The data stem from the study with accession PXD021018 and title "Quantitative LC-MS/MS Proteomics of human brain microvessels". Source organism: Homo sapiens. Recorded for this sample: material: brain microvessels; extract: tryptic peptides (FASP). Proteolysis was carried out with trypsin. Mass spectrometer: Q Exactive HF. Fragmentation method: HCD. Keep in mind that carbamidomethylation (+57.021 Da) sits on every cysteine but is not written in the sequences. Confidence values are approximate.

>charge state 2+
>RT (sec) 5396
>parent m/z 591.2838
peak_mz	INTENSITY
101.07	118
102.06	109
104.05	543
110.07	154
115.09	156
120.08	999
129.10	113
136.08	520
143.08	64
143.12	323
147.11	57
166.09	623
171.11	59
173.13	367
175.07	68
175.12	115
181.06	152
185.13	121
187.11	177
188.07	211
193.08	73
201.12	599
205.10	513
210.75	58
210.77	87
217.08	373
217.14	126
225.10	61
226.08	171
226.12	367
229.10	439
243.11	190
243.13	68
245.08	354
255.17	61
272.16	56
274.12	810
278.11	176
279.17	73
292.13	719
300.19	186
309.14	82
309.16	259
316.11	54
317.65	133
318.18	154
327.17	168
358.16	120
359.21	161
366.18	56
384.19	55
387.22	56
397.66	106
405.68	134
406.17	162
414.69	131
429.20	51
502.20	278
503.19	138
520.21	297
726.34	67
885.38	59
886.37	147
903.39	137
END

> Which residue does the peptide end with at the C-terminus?
Phenylalanine, F.

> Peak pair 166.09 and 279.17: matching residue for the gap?
The difference is 113.08, which corresponds to leucine or isoleucine (L/I), residue mass 113.08.

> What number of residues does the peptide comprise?
A total of 10 residues.

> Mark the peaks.
166.09: y1 +F; 279.17: y2 +I; 243.11: b2 +QN; 406.17: b3 +Y; 520.21: b4 +N; 903.39: b8; 318.18: y3-18; 225.10: b2-18; 226.08: b2-17; 502.20: b4-18; 503.19: b4-17; 885.38: b8-18; 886.37: b8-17; 101.07: a1; 272.16: internal-TGI; 309.16: internal-PQT-18; 327.17: internal-PQT; 384.19: internal-PQTG; 120.08: Imm-F; 136.08: Imm-Y

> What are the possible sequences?
QNYNPQTGIF (prob. 0.99)

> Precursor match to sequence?
Theoretical m/z 591.2829; mass error +1.5 ppm.

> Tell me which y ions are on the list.
y1 and y2.